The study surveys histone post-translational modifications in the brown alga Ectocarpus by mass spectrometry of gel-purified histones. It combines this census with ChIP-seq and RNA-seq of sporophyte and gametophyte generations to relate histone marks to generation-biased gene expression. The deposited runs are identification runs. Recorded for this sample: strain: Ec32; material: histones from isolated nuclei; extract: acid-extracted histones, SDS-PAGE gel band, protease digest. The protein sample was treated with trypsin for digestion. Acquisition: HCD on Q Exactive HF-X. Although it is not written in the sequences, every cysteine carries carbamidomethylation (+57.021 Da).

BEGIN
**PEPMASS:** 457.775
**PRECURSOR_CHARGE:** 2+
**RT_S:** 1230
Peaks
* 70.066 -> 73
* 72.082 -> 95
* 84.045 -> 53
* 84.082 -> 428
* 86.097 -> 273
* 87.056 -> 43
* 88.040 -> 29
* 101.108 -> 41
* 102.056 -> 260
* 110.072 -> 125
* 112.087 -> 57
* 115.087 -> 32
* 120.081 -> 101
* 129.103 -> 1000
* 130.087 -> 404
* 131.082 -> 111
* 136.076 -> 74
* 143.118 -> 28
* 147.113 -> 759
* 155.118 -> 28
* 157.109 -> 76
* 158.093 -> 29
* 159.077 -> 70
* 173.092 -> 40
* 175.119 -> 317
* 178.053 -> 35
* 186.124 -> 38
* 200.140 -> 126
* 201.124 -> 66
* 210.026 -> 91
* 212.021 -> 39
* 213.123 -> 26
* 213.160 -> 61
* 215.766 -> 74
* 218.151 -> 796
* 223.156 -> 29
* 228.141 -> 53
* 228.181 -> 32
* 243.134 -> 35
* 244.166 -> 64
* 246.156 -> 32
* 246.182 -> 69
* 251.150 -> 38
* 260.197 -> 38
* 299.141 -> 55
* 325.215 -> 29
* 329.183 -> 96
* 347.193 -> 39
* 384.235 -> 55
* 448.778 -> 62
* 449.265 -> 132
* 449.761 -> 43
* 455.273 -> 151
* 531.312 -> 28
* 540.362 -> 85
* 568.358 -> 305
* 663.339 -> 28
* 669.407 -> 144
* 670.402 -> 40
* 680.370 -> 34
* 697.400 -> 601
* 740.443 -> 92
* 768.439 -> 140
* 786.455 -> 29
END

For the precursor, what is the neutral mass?
Mass (neutral) 913.535 Da, computed as (m/z − 1.00728) × 2.

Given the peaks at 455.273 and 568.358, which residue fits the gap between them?
Gap of 113.085 observed, consistent with residue mass 113.084 for leucine or isoleucine (L/I).

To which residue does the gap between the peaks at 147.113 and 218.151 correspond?
The difference is 71.038, which corresponds to alanine (A), residue mass 71.037.

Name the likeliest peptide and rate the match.
RQVALEAK [fairly high, 85%]; RAVGIAEAK [very low, 10%]

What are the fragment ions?
72.08 is imm(V); 84.05 is imm(E-H2O); 84.08 is imm(K-NH3); 86.10 is imm(L/I); 101.11 is imm(K); 102.06 is imm(E); 112.09 is imm(R-NH3); 129.10 is y1-H2O; 130.09 is y1-NH3; 147.11 is y1; 200.14 is y2-H2O; 201.12 is y2-NH3; 218.15 is y2; 228.14 is b4²⁺; 243.13 is internal LE; 329.18 is y3-H2O; 347.19 is y3; 384.24 is b3; 449.27 is precursor-NH3²⁺; 455.27 is b4; 531.31 is y5; 540.36 is a5; 568.36 is b5; 669.41 is a6; 680.37 is b6-NH3; 697.40 is b6; 740.44 is a7; 768.44 is b7

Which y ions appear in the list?
y1, y2, y3 and y5.